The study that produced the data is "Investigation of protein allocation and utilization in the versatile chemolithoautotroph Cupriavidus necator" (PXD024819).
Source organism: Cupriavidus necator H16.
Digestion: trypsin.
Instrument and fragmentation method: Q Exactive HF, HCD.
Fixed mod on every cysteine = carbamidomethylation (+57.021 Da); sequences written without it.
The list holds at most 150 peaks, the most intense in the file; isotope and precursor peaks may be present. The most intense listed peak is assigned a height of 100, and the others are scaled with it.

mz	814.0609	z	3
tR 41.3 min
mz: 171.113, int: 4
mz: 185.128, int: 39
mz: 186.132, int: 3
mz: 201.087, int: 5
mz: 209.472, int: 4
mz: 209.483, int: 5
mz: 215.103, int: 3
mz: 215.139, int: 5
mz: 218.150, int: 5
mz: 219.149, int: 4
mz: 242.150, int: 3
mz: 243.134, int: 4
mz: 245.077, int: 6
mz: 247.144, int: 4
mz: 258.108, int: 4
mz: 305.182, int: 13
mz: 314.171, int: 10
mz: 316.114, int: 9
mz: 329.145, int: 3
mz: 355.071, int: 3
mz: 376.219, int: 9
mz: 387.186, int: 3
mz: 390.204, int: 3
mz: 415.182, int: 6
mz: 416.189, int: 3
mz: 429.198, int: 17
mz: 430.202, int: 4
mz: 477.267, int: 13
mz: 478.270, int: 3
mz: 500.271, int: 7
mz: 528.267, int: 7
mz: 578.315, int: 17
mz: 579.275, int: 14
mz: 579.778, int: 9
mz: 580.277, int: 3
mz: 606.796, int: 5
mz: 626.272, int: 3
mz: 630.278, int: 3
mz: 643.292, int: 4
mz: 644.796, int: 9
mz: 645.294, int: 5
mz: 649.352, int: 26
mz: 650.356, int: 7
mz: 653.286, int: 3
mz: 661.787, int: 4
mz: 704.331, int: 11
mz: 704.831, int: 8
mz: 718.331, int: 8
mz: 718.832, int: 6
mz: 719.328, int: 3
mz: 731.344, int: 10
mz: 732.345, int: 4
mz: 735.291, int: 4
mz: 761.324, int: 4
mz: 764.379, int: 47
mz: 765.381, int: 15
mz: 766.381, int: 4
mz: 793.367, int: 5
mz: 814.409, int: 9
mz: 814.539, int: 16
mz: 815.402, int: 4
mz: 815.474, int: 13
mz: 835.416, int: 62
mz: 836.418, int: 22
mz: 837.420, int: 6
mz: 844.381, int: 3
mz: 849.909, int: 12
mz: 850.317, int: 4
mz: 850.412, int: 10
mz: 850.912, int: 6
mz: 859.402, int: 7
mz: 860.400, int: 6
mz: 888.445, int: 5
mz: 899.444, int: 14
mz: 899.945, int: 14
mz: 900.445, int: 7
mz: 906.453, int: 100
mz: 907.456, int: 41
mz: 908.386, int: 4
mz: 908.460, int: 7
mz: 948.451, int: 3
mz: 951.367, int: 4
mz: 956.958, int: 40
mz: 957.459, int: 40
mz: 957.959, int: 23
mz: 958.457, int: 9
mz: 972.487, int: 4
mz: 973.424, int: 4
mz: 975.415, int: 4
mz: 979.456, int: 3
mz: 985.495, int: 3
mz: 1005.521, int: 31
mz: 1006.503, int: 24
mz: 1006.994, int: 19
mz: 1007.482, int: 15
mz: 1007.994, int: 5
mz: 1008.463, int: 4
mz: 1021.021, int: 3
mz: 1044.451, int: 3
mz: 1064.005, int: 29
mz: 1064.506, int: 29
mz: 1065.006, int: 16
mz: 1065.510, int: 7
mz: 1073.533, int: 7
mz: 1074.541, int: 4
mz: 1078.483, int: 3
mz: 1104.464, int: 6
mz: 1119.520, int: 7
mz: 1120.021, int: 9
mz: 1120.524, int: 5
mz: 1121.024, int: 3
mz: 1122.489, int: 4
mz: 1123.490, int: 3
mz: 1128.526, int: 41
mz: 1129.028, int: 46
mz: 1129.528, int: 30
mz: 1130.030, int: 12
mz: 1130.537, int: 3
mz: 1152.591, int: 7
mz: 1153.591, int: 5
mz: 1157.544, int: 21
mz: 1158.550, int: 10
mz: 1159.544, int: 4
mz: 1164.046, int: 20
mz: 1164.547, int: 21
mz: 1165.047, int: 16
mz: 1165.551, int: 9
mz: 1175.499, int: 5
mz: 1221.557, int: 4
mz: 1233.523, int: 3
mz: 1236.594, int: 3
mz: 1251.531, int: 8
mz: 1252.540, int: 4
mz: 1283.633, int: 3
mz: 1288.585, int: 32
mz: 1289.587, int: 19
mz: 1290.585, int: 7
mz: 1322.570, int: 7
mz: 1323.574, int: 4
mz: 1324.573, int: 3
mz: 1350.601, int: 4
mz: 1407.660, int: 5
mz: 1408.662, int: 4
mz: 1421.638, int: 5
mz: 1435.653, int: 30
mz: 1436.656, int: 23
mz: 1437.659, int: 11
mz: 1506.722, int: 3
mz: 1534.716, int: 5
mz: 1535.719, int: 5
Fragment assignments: int(VA) = 171.113, b2 = 185.128, b2 isotope = 186.132, int(AE) = 201.087, int(DV) = 215.103, y2 = 218.150, int(FV-28) = 219.149, int(VAA) = 242.150, int(ED) = 245.077, int(FV) = 247.144, int(AAD) = 258.108, y3 = 305.182, b3 = 314.171, int(AED) = 316.114, int(AADA) = 329.145, y4 = 376.219, int(AEDV) = 415.182, int(SRGD) = 416.189, b4 = 429.198, b4 isotope = 430.202, y5 = 477.267, y5 isotope = 478.270, a5 = 500.271, b5 = 528.267, y6 = 578.315, b11^2+ = 579.275, b11^2+ isotope = 579.778, b11^2+ 2nd isotope = 580.277, b6 = 643.292, b12^2+ = 644.796, b12^2+ isotope = 645.294, y7 = 649.352, y7 isotope = 650.356, b13^2+ = 718.331, b13^2+ isotope = 718.832, b13^2+ 2nd isotope = 719.328, y8 = 764.379, y8 isotope = 765.381, y8 2nd isotope = 766.381, y9 = 835.416, y9 isotope = 836.418, y9 2nd isotope = 837.420, y17^2+ = 849.909, y17^2+ isotope = 850.412, y17^2+ 2nd isotope = 850.912, y10-18 = 888.445, y18^2+ = 899.444, y18^2+ isotope = 899.945, y18^2+ 2nd isotope = 900.445, y10 = 906.453, y10 isotope = 907.456, y10 2nd isotope = 908.460, y19^2+ = 956.958, y19^2+ isotope = 957.459, y19^2+ 2nd isotope = 957.959, y19^2+ 3rd isotope = 958.457, b9 = 985.495, y11 = 1005.521, y21^2+ = 1064.005, y21^2+ isotope = 1064.506, y21^2+ 2nd isotope = 1065.006, y21^2+ 3rd isotope = 1065.510, y22-18^2+ = 1119.520, y22-18^2+ isotope = 1120.021, y22-18^2+ 2nd isotope = 1120.524, y22-18^2+ 3rd isotope = 1121.024, y22^2+ = 1128.526, y22^2+ isotope = 1129.028, y22^2+ 2nd isotope = 1129.528, y22^2+ 3rd isotope = 1130.030, y12 = 1152.591, y12 isotope = 1153.591, b11 = 1157.544, b11 isotope = 1158.550, b11 2nd isotope = 1159.544, y23^2+ = 1164.046, y23^2+ isotope = 1164.547, y23^2+ 2nd isotope = 1165.047, y23^2+ 3rd isotope = 1165.551, y13 = 1283.633, b12 = 1288.585, b12 isotope = 1289.587, b12 2nd isotope = 1290.585, a13 = 1407.660, a13 isotope = 1408.662, b13 = 1435.653, b13 isotope = 1436.656, b13 2nd isotope = 1437.659, a14 = 1506.722, b14 = 1534.716, b14 isotope = 1535.719
Putative IDs: {"LAEDVDVSRGDMFVAADATTASAK": 0.99}
Mods: none | Matched intensity: 80% | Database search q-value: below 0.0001 | Protein match: sulfate adenylyltransferase (cysN1, Q0K7F0) | Protein positions: 307-330 | Species: Cupriavidus necator | Order not fixed by the main ion series: S8-R9, G10-D11, A23-K24